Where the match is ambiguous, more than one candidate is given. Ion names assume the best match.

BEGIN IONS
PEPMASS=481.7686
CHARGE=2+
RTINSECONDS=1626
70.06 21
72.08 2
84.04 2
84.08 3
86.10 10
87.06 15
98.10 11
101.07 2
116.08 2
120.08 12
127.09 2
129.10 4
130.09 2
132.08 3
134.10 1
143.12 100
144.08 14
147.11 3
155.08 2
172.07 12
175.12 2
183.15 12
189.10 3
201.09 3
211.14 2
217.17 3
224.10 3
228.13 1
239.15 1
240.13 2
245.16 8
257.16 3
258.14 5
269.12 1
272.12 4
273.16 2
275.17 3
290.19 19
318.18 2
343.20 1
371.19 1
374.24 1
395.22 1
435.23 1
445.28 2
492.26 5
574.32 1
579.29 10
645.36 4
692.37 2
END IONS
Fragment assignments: 147.11 (y1), 275.17 (y2), 374.24 (y3), 445.28 (y4), 574.32 (y5), 645.36 (y6), 318.18 (b2), 129.10 (y1-H2O), 130.09 (y1-NH3), 257.16 (y2-H2O), 258.14 (y2-NH3), 143.12 (a1), 290.19 (a2), 201.09 (int(AE)), 228.13 (int(VQ)), 272.12 (int(AEA)), 371.19 (int(AEAV)), 72.08 (imm V), 84.04 (imm E-H2O), 84.08 (imm K-NH3), 86.10 (imm L/I), 101.07 (imm Q), 120.08 (imm F)
Top hit: (cam)-LFAEAVQK (confidence 75%)

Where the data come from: Proteins were proteolysed with trypsin. Dissociation method: HCD.